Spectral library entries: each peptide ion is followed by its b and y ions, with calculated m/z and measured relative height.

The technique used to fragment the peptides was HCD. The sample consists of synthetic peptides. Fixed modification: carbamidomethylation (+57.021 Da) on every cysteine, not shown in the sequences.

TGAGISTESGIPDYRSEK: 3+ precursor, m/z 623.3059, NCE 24
147.113; I=1 [y1]
159.076; I=21 [b2]
230.114; I=13 [b3]
287.135; I=13 [b4]
341.680; I=4 [y5^2]
400.219; I=15 [b5]
447.719; I=19 [y7^2]
487.251; I=1 [b6]
532.772; I=2 [y9^2]
576.288; I=5 [y10^2]
640.810; I=6 [y11^2]
682.352; I=4 [y5]
691.333; I=16 [y12^2]
717.341; I=2 [b8]
734.849; I=100 [y13^2]
791.391; I=15 [y14^2]
819.902; I=50 [y15^2]
855.421; I=28 [y16^2]
861.395; I=4 [b10]
883.931; I=14 [y17^2]
894.432; I=22 [y7]
974.479; I=2 [b11]
1064.537; I=1 [y9]
1151.569; I=1 [y10]

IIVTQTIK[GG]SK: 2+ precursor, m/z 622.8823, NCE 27
147.113; I=12 [y1]
227.175; I=69 [b2]
234.145; I=10 [y2]
326.244; I=17 [b3]
460.264; I=11 [y7^2]
476.283; I=19 [y3]
509.798; I=24 [y8^2]
589.367; I=12 [y4]
690.414; I=26 [y5]
818.473; I=21 [y6]
919.521; I=77 [y7]
1018.589; I=100 [y8]
1131.673; I=7 [y9]

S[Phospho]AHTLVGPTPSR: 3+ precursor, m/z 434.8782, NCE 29
175.119; I=13 [y1]
180.106; I=12 [y3^2]
262.151; I=8 [y2]
279.156; I=17 [y5^2]
307.666; I=3 [y6^2]
359.204; I=100 [y3]
376.102; I=5 [b3]
460.251; I=29 [y4]
464.267; I=10 [y9^2]
477.149; I=12 [b4]
557.304; I=27 [y5]
590.233; I=27 [b5]
614.326; I=39 [y6]
689.302; I=7 [b6]
746.323; I=22 [b7]

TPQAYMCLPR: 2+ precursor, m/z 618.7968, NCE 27
175.119; I=6 [y1]
199.108; I=18 [b2]
272.172; I=21 [y2]
327.166; I=9 [b3]
338.667; I=2 [y5^2]
385.256; I=8 [y3]
398.203; I=22 [b4]
420.199; I=2 [y6^2]
519.747; I=8 [y8^2]
545.286; I=21 [y4]
561.267; I=6 [b5]
568.273; I=100 [y9^2]
676.327; I=41 [y5]
692.307; I=3 [b6]
839.390; I=62 [y6]
910.427; I=68 [y7]
965.422; I=3 [b8]
1038.486; I=43 [y8]